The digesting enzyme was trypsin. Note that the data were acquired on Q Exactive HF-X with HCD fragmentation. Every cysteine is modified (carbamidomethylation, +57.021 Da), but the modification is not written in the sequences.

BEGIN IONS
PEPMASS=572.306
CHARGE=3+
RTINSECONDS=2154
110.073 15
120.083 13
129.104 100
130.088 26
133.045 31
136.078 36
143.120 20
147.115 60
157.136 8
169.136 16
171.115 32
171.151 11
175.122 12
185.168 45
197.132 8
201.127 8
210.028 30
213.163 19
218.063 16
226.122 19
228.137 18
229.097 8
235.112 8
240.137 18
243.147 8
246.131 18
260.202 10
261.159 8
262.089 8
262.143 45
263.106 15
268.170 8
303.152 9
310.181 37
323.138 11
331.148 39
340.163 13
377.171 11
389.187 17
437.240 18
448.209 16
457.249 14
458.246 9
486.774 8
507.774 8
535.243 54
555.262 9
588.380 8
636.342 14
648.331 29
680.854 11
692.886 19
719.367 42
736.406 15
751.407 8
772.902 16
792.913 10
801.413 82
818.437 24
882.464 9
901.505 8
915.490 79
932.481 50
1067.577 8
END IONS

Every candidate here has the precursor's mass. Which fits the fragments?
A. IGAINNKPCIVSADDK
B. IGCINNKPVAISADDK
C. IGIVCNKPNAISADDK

Answer B: IGCINNKPVAISADDK.

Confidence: very strong, 99%
Fragment annotation:
- 129.104: y1-H2O
- 801.413: y15^2+
- 915.490: y9
- 147.115: y1
- 535.243: y5
- 262.143: y2
- 719.367: y7
- 331.148: b3
- 171.115: b2
- 133.045: immonium C(cam)
- 648.331: y6
- 130.088: y1-NH3
- 818.437: y8
- 143.120: a2
- 692.886: y13^2+
- 228.137: int IN
- 218.063: int GC
- 772.902: y14^2+
- 169.136: int PV-CO
- 448.209: y4
- 636.342: y12^2+
- 377.171: y3
- 303.152: a3
- 458.246: y9^2+
- 243.147: int NK
- 201.127: int IS
- 268.170: int PVA
- 1067.577: b10
- 197.132: int PV
- 229.097: int NN